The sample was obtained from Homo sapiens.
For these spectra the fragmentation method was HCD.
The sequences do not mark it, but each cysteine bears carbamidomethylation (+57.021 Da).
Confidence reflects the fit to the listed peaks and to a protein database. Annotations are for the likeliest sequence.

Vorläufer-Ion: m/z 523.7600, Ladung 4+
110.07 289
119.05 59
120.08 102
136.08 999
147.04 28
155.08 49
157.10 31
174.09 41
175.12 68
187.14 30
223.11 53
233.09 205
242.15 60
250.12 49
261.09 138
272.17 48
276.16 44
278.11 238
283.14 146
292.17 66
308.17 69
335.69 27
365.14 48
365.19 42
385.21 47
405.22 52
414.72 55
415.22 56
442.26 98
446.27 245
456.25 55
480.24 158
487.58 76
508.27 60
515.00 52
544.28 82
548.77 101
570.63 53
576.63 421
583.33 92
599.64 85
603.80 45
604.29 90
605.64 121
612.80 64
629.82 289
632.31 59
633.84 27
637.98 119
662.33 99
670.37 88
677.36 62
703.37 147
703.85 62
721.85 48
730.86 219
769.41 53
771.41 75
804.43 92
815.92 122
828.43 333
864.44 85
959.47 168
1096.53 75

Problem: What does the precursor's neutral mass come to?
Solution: 2091.011 Da; that is (m/z − 1.00728) times 4.

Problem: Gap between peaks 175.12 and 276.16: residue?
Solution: Difference 101.04, in line with threonine (T) (residue mass 101.05).

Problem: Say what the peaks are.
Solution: 175.12 y1 +R, 276.16 y2 +T, 446.27 y4 +GI, 583.33 y5 +H, 292.17 y5++, 670.37 y6 +S, 335.69 y6++, 771.41 y7 +T, 828.43 y8 +G, 414.72 y8++, 959.47 y9 +M, 480.24 y9++, 1096.53 y10 +H, 548.77 y10++, 612.80 y11++ +Q, 662.33 y12++ +V, 730.86 y13++ +H, 487.58 y13+++, 815.92 y15++ +GL, 544.28 y15+++, 864.44 y16++ +P, 576.63 y16+++, 605.64 y17+++ +S, 278.11 b2 +YN, 365.14 b3 +S, 632.31 b6 +PGL, 603.80 y11-H2O++, 604.29 y11-NH3++, 721.85 y13-H2O++, 261.09 b2-NH3, 250.12 a2, 155.08 internal-PG, 308.17 internal-GLH, 365.19 internal-HVQ, 405.22 internal-PGLH, 110.07 immonium H, 136.08 immonium Y, 415.22 y8++ isotope

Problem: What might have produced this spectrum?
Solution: YNSPGLHVQHMGTSHGITR (confidence 99%)

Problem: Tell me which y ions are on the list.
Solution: y1, y2, y4, y5, y6, y7, y8, y9, y10, y11, y12, y13, y15, y16 and y17.